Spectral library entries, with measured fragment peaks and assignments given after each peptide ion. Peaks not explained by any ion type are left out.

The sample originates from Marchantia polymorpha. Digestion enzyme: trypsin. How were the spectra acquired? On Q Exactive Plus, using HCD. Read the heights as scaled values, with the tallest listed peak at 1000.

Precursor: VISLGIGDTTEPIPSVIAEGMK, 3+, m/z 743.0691
102.055; 113 <E immonium>
104.053; 50 <M immonium>
147.112; 71 <y1>
157.097; 66 <internal PS-CO>
183.148; 291 <internal PI-CO>
185.091; 109 <internal PS>
185.164; 235 <a2>
201.123; 82 <internal IS>
211.144; 90 <internal PI>
213.159; 142 <b2>
228.134; 48 <internal GIG>
266.150; 60 <internal PSV-H2O>
284.160; 76 <internal PSV>
300.191; 62 <b3>
335.176; 50 <y3>
466.247; 680 <y9++>
470.298; 60 <b5>
535.253; 117 <y5>
583.382; 55 <b6>
648.334; 139 <y6>
747.404; 89 <y7>
834.435; 172 <y8>
931.486; 1000 <y9>
939.508; 47 <b10-H2O>
1068.550; 69 <b11-H2O>
1086.559; 96 <b11>
1141.623; 229 <y11>
Estimated probability: 99%